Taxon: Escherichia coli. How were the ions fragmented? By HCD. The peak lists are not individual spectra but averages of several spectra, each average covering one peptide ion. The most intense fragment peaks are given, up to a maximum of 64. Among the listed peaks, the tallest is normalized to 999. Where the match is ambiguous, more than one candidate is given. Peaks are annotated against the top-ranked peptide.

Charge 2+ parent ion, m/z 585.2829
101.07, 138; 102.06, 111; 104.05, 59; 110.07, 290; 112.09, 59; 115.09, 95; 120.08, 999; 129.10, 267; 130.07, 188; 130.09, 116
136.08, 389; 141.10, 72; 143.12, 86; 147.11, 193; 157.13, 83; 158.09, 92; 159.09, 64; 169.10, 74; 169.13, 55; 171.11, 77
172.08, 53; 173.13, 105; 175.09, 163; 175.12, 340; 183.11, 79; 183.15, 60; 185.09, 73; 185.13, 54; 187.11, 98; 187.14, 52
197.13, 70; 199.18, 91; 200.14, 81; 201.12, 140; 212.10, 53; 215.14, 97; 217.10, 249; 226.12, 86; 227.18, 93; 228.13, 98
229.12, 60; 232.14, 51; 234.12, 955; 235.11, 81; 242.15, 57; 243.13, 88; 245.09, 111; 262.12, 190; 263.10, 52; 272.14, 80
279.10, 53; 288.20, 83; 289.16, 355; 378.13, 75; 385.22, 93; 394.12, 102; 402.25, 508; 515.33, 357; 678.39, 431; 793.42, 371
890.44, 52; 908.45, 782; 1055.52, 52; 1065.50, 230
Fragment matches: y(1) +R 175.12; y(2) +G 232.14; y(3) +G 289.16; y(4) +L 402.25; y(5) +I 515.33; y(6) +Y 678.39; y(7) +D 793.42; y(8) +D 908.45; y(9) +F 1055.52; b(2) +NF 262.12; y(1)-NH3 158.09; y(3)-NH3 272.14; y(4)-NH3 385.22; y(8)-H2O 890.44; b(2)-NH3 245.09; a(2) 234.12; int(LG-CO) 143.12; int(LG) 171.11; int(IL-CO) 199.18; int(IL) 227.18; int(LGG) 228.13; int(FD-CO) 235.11; int(FD) 263.10; int(DY) 279.10; int(FDD) 378.13; int(DDY) 394.12; imm(R-NH3) 112.09; imm(F) 120.08; imm(Y) 136.08
First choice: NFDDYILGGR (confidence 99%)
Mods: none; Monoisotopic mass: 1168.5513 Da; Cleavages seen: 9 of 9; Source protein: Sodium/proline symporter (putP, P07117); Protein positions: 31-40; Organism: Escherichia coli